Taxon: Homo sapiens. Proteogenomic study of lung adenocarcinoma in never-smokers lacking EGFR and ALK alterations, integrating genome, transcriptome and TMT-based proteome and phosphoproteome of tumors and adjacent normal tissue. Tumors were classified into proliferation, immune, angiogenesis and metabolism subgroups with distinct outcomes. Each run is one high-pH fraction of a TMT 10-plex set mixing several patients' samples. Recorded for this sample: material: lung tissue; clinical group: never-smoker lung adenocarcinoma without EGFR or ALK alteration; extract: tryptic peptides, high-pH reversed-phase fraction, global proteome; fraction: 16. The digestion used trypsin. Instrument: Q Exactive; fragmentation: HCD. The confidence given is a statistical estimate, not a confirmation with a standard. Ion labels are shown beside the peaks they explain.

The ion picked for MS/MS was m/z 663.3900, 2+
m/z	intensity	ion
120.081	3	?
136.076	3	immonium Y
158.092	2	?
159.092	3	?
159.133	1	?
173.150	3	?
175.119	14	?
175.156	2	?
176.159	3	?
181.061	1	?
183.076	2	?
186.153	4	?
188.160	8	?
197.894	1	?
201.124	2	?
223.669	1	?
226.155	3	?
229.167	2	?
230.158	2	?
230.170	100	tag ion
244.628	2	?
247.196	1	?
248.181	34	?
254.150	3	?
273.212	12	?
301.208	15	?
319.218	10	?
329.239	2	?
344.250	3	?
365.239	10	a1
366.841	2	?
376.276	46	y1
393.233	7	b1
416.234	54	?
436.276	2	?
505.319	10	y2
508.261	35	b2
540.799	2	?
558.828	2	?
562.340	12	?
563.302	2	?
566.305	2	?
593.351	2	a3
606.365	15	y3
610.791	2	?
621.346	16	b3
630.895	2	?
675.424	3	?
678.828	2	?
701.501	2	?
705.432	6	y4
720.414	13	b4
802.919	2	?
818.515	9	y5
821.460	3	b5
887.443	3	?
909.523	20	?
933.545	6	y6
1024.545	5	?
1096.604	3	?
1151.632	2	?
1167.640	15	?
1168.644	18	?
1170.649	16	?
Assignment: [+229.1629]-YDLVTEK[+229.1629] [0.99]
Chemical formula: C55[13C]8H102N10[15N]2O18; Monoisotopic mass: 1324.7644 Da; Matched intensity: 48%; Backbone bonds with an ion: 6 of 6; Protein: Nucleotide exchange factor SIL1 (SIL1, Q9H173); Protein's organism: Homo sapiens; Precursor neutral mass: 1324.765 Da; Peptide ends: one end was not made by the enzyme